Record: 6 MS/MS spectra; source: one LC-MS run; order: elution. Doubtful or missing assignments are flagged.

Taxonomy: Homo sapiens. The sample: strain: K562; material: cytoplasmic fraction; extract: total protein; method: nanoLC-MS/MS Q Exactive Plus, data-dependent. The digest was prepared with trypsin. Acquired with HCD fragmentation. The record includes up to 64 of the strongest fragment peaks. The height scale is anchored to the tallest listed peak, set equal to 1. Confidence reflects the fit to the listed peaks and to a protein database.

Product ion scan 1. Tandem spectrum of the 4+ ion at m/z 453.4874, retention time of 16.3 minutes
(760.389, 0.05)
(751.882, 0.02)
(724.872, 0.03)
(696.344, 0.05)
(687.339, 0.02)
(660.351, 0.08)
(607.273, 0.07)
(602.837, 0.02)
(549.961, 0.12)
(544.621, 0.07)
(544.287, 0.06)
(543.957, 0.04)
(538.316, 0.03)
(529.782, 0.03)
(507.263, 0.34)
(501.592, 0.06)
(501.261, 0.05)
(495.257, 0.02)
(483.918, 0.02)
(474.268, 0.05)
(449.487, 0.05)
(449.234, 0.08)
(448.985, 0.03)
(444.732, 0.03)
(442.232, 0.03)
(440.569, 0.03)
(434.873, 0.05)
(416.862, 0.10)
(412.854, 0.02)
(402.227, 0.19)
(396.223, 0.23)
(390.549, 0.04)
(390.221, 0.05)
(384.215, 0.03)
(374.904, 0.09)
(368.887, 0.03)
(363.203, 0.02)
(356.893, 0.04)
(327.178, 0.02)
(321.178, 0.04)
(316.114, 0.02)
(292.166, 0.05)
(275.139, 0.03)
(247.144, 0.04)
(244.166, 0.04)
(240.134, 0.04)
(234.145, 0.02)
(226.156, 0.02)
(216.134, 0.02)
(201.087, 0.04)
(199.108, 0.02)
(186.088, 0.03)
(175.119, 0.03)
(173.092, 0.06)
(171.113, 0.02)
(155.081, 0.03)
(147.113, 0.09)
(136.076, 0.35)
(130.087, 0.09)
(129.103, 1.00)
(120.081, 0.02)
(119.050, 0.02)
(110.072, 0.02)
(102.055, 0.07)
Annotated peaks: 147.113 y1 | 234.145 y2 | 321.178 y3 | 474.268 y8²⁺ | 538.316 y9²⁺ | 602.837 y10²⁺ | 402.227 y10³⁺ | 660.351 y11²⁺ | 440.569 y11³⁺ | 724.872 y12²⁺ | 760.389 y13²⁺ | 507.263 y13³⁺ | 549.961 y14³⁺ | 292.166 b2 | 363.203 b3 | 607.273 b5 | 696.344 b11²⁺ | 129.103 y1-H2O | 130.087 y1-NH3 | 216.134 y2-H2O | 751.882 y13-NH3²⁺ | 275.139 b2-NH3 | 687.339 b11-H2O²⁺ | 448.985 prec-H2O⁴⁺ | 449.234 prec-NH3⁴⁺ | 173.092 internal-AE-CO | 201.087 internal-AE | 316.114 internal-AED | 102.055 imm(E) | 136.076 imm(Y) | 449.487 prec-NH3⁴⁺ iso1
Best match: YKAEDEKQRDKVSSK
Confidence: 99%
Could also be: none close
Modified residues: none | Molecular formula: C76H127N23O28 | Calculated monoisotopic mass: 1809.9221 Da | Neutral mass: 1809.920 Da

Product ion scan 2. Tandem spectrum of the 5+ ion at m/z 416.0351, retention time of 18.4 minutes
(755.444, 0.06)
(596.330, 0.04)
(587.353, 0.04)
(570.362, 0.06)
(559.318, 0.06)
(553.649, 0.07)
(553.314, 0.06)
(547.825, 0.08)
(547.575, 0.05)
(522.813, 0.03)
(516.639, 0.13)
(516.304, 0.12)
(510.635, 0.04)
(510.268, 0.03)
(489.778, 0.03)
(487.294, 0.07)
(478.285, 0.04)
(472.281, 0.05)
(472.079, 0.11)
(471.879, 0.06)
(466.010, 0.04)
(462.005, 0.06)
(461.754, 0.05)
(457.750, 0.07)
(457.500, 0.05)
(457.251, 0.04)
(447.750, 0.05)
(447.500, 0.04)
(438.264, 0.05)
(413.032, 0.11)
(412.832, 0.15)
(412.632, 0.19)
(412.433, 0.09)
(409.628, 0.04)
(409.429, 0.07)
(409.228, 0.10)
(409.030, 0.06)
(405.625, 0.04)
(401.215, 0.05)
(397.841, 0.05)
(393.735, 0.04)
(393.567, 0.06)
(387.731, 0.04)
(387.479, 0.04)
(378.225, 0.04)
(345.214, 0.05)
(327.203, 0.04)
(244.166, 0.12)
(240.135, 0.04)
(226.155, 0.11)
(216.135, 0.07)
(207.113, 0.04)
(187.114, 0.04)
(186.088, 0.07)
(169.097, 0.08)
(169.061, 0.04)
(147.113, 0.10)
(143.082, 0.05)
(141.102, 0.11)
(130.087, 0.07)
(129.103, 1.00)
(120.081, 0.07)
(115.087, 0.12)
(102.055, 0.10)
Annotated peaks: 147.113 y1 | 244.166 y2 | 345.214 y3 | 570.362 y5 | 487.294 y12³⁺ | 516.304 y13³⁺ | 559.318 y14³⁺ | 216.135 b2 | 401.215 b4 | 129.103 y1-H2O | 130.087 y1-NH3 | 226.155 y2-H2O | 327.203 y3-H2O | 412.433 prec-H2O⁵⁺ | 412.632 prec-NH3⁵⁺ | 102.055 imm(E) | 120.081 imm(F) | 412.832 prec-NH3⁵⁺ iso1 | 413.032 prec-NH3⁵⁺ iso2 | 516.639 y13³⁺ iso1
Best match: SKGQESFKKQEKTPKTPK
Confidence: 99%
Could also be: none close
Modified residues: none | Molecular formula: C91H154N26O29 | Calculated monoisotopic mass: 2075.1375 Da | Neutral mass: 2075.139 Da

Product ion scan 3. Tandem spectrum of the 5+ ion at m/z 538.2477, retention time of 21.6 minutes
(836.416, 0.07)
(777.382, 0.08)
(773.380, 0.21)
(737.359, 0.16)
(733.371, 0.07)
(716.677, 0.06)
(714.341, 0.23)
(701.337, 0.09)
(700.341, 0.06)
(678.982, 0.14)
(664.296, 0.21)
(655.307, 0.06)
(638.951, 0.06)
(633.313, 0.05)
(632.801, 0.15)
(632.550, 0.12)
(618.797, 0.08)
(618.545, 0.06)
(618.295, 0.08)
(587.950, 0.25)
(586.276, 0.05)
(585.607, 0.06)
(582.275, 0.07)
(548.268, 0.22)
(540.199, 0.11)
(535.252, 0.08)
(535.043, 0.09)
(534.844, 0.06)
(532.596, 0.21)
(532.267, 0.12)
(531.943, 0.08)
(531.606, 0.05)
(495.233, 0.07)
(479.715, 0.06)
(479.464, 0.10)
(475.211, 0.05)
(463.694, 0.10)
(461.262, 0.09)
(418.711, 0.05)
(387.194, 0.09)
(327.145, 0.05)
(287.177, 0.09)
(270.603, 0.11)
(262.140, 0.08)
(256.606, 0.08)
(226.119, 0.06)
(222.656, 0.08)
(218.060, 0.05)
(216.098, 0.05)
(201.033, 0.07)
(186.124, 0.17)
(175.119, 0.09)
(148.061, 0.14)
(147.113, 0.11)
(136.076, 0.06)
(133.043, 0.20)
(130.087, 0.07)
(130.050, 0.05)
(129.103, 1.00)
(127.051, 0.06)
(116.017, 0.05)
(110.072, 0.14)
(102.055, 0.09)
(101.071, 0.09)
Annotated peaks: 147.113 y1 | 262.140 y2 | 548.268 y5 | 773.380 y7 | 387.194 y7²⁺ | 737.359 y13²⁺ | 587.950 y15³⁺ | 655.307 y17³⁺ | 678.982 y18³⁺ | 716.677 y19³⁺ | 218.060 b2 | 540.199 b6 | 270.603 b6²⁺ | 327.145 b7²⁺ | 463.694 b10²⁺ | 638.951 b18³⁺ | 129.103 y1-H2O | 130.087 y1-NH3 | 133.043 a1 | 534.844 prec-NH3⁵⁺ | 101.071 imm(Q) | 110.072 imm(H) | 535.043 prec-NH3⁵⁺ iso1
Best match: C[+57.0215]GGAGHIASDC[+57.0215]KFQRPGDPQSAQDK
Confidence: 90%
Could also be: none close
Modified residues: carbamidomethylation on C1 and carbamidomethylation on C11 | Molecular formula: C109H171N37O39S2 | Calculated monoisotopic mass: 2686.1976 Da | Neutral mass: 2686.202 Da
Apparently also in the isolation window: GKYKEETIEKMQE [z=3] - 148.061 y1 | 186.124 b2 | 535.252 y4 | 664.296 y5 | 777.382 y6 | 836.416 b7

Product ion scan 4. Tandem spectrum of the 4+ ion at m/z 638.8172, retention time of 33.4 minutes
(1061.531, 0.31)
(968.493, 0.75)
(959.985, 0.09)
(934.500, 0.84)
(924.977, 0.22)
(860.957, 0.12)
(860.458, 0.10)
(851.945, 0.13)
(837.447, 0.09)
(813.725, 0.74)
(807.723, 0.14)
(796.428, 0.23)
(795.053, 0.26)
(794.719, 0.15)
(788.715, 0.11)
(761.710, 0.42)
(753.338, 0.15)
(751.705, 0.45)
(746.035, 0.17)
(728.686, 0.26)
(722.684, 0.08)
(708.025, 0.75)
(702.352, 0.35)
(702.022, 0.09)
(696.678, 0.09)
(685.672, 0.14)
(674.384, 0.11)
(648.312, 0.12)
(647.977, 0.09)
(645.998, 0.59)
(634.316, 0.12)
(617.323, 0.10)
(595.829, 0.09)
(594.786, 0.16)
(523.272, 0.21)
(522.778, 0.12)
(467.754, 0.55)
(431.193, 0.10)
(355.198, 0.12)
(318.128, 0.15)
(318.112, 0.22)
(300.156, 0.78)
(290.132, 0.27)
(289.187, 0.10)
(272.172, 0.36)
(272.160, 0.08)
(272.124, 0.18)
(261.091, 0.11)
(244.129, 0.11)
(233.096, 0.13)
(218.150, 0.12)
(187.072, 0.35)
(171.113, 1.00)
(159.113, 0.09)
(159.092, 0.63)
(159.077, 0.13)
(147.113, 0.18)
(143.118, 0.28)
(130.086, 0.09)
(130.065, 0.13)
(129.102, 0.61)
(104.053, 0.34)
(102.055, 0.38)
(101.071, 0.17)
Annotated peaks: 147.113 y1 | 218.150 y2 | 289.187 y3 | 674.384 y6 | 837.447 y7 | 934.500 y8 | 467.754 y8²⁺ | 595.829 y10²⁺ | 796.428 y14²⁺ | 860.458 y15²⁺ | 924.977 y16²⁺ | 968.493 y17²⁺ | 645.998 y17³⁺ | 1061.531 y18²⁺ | 708.025 y18³⁺ | 751.705 y19³⁺ | 794.719 y20³⁺ | 813.725 y21³⁺ | 171.113 b2 | 300.156 b3 | 431.193 b4 | 129.102 y1-H2O | 130.086 y1-NH3 | 522.778 y9-H2O²⁺ | 523.272 y9-NH3²⁺ | 851.945 y15-NH3²⁺ | 959.985 y17-NH3²⁺ | 143.118 a2 | 272.160 a3 | 634.316 prec-H2O⁴⁺ | 159.077 internal-SA | 187.072 internal-GE | 233.096 internal-EM-CO | 244.129 internal-KD | 261.091 internal-EM | 290.132 internal-MW-CO | 318.112 internal-GEM | 318.128 internal-MW | 101.071 imm(Q) | 102.055 imm(E) | 104.053 imm(M) | 159.092 imm(W) | 795.053 y20³⁺ iso1 | 860.957 y15²⁺ iso1
Best match: LGEMWSEQSAKDKQPYEQKAAK
Confidence: 99%
Could also be: none close
Modified residues: none | Molecular formula: C111H174N30O37S | Calculated monoisotopic mass: 2551.2377 Da | Neutral mass: 2551.240 Da

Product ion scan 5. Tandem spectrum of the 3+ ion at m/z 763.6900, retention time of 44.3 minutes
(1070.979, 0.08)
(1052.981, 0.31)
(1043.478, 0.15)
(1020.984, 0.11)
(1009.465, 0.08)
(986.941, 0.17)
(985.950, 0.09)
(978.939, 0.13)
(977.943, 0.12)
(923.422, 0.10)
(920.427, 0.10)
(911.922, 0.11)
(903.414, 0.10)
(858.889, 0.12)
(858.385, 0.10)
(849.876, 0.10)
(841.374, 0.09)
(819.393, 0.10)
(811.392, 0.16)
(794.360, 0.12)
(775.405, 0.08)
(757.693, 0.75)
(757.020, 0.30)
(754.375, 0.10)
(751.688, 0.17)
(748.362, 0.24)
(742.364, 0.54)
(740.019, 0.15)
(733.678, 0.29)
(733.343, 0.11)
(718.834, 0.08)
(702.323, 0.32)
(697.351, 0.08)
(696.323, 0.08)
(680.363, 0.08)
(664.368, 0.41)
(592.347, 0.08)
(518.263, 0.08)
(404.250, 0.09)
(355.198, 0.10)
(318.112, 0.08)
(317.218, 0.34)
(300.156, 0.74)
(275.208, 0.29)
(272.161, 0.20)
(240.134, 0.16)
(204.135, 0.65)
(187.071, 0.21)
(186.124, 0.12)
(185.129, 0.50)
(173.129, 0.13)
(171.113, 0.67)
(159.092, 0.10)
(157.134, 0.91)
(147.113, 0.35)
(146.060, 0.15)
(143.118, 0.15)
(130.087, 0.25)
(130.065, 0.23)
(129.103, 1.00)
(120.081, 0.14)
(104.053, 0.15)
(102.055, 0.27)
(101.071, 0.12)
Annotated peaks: 147.113 y1 | 204.135 y2 | 317.218 y3 | 592.347 y5 | 794.360 y14²⁺ | 858.385 y15²⁺ | 1009.465 y18²⁺ | 1052.981 y19²⁺ | 702.323 y19³⁺ | 740.019 y20³⁺ | 185.129 b2 | 272.161 b3 | 718.834 b14²⁺ | 986.941 b18²⁺ | 1043.478 b19²⁺ | 129.103 y1-H2O | 130.087 y1-NH3 | 186.124 y2-H2O | 849.876 y15-NH3²⁺ | 1020.984 y19-CH4SO²⁺ | 157.134 a2 | 742.364 prec-CH4SO³⁺ | 757.693 prec-H2O³⁺ | 101.071 imm(Q) | 104.053 imm(M) | 120.081 imm(F) | 858.889 y15²⁺ iso1
Best match: ALSSSKQSSSSRDDNM[+15.9949]FQIGK
Confidence: 90%
Could also be: none close
Modified residues: oxidation on M16 | Molecular formula: C92H153N29O37S | Calculated monoisotopic mass: 2288.0703 Da | Neutral mass: 2288.048 Da

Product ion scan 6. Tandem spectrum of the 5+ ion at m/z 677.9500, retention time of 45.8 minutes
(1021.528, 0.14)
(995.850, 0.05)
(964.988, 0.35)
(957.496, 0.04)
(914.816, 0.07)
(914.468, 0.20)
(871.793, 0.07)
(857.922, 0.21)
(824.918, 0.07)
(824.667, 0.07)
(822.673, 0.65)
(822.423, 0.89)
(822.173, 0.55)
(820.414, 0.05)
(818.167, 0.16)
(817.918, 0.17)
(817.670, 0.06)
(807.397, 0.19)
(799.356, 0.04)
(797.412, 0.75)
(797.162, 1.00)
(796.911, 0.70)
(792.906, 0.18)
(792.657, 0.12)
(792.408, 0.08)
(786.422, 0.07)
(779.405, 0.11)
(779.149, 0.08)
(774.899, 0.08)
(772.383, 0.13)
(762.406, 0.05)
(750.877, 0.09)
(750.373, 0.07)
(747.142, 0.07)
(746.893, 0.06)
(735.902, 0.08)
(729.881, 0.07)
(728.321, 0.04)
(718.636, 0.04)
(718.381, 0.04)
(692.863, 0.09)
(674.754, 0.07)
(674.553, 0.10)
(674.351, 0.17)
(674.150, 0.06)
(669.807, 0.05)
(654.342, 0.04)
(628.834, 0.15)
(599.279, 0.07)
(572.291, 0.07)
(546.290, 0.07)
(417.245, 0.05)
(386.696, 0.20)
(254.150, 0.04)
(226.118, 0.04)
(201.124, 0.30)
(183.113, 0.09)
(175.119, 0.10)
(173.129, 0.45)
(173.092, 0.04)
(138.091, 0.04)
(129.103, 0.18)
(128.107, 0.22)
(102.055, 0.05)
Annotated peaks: 175.119 y1 | 417.245 y3 | 546.290 y4 | 772.383 y6 | 386.696 y6²⁺ | 628.834 y10²⁺ | 692.863 y11²⁺ | 750.373 y12²⁺ | 807.397 y13²⁺ | 857.922 y14²⁺ | 914.468 y15²⁺ | 964.988 y16²⁺ | 1021.528 y17²⁺ | 957.496 y25³⁺ | 995.850 y26³⁺ | 201.124 b2 | 183.113 b2-H2O | 254.150 b3-H2O | 173.129 a2 | 674.351 prec-H2O⁵⁺ | 102.055 imm(E) | 674.553 prec-H2O⁵⁺ iso1 | 674.754 prec-H2O⁵⁺ iso2 | 750.877 y12²⁺ iso1
Best match: VTAEDKGTGN[+0.9840]KNKITITNDQNRLTPEEIER
Confidence: 45%
Could also be: VTAEDKGTGNKN[+0.9840]KITITNDQNRLTPEEIER - 45%
The doubt is over which residue is modified.
Neutral mass: 3384.714 Da